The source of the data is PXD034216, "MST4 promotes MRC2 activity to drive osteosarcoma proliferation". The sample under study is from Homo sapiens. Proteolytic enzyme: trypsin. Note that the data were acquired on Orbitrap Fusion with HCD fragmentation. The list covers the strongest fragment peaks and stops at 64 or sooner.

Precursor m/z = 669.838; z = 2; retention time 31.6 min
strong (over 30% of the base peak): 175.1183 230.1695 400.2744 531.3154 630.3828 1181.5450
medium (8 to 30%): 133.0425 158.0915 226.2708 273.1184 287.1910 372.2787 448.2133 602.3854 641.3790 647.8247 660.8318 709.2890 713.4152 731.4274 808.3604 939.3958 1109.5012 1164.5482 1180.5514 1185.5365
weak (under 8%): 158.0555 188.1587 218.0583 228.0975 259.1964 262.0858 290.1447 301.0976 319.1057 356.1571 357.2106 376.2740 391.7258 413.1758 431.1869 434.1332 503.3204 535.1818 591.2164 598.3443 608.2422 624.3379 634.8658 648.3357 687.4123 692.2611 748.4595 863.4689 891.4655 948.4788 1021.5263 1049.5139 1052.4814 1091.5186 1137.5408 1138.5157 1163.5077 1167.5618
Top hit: (tmt)-GLMVTC(cam)GTDR [very high]
Mods: a TMT 6/10/11-plex tag on the N-terminus and carbamidomethylation on C6; Chemical formula: C51[13C]4H96N15[15N]O18S2; Theoretical neutral mass: 1337.6634 Da; Protein: WD repeat and FYVE domain-containing protein 1 (WDFY1, Q8IWB7); Observed mass: 1337.661 Da
Labelled peaks:
  175.1183 y1
  290.1447 y2
  448.2133 y4
  608.2422 y5
  709.2890 y6
  808.3604 y7
  939.3958 y8
  1052.4814 y9
  287.1910 b1
  400.2744 b2
  531.3154 b3
  630.3828 b4
  731.4274 b5
  891.4655 b6
  948.4788 b7
  1164.5482 b9
  158.0915 y1-NH3
  273.1184 y2-NH3
  431.1869 y4-NH3
  591.2164 y5-NH3
  692.2611 y6-NH3
  713.4152 b5-H2O
  259.1964 a1
  372.2787 a2
  503.3204 a3
  602.3854 a4
  863.4689 a6
  660.8318 precursor-H2O 2+
  218.0583 internal-C(cam)G
  262.0858 internal-TC(cam)
  301.0976 internal-TC(cam)G-H2O
  319.1057 internal-TC(cam)G
  434.1332 internal-C(cam)GTD
  133.0425 C(cam) immonium
  230.1695 intact tag